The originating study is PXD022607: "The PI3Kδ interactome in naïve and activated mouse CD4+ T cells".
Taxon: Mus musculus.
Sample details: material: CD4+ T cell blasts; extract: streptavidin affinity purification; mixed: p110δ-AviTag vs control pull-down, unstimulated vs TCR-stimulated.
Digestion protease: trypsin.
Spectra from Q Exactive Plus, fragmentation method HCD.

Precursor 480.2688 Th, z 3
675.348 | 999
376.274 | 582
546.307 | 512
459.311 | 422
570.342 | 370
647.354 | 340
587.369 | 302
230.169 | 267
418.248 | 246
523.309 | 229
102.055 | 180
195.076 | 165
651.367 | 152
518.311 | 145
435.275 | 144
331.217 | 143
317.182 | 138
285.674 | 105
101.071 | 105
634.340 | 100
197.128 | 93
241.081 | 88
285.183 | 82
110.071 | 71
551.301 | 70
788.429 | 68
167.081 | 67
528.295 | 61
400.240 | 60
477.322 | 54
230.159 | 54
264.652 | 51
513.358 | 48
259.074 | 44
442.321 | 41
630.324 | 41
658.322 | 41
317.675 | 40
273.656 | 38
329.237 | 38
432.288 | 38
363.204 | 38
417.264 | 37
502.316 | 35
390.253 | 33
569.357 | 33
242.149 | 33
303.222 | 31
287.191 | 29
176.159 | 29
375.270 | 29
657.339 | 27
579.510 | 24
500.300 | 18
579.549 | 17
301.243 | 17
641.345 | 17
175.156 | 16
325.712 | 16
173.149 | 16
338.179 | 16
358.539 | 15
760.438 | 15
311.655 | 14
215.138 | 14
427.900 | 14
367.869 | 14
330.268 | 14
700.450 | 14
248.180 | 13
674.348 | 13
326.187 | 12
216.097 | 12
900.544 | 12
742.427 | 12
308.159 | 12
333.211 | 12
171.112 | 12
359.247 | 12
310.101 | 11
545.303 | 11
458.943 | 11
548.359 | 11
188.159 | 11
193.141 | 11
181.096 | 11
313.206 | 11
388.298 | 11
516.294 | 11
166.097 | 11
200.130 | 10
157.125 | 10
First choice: [TMT6plex]-TSQEIQM[Oxidation]K[TMT6plex] - 0.50; alternatively [TMT6plex]-TSQELQM[Oxidation]K[TMT6plex] - 0.50
The sequence fits with Ile and with Leu.
Fragment ions (best match):
101.071 → Imm-Q
102.055 → Imm-E
216.097 → int SQ
230.169 → cleaved tag
242.149 → int IQ
303.222 → a1
317.675 → y3-NH3++
326.187 → y3++
331.217 → b1
359.247 → y1-NH3
376.274 → y1
390.253 → a2
400.240 → b2-H2O
418.248 → b2
459.311 → y2-CH4SO
518.311 → a3
523.309 → y2
528.295 → b3-H2O
546.307 → b3
587.369 → y3-CH4SO
634.340 → y3-NH3
647.354 → a4
651.367 → y3
657.339 → b4-H2O
658.322 → b4-NH3
675.348 → b4
700.450 → y4-CH4SO
760.438 → a5
788.429 → b5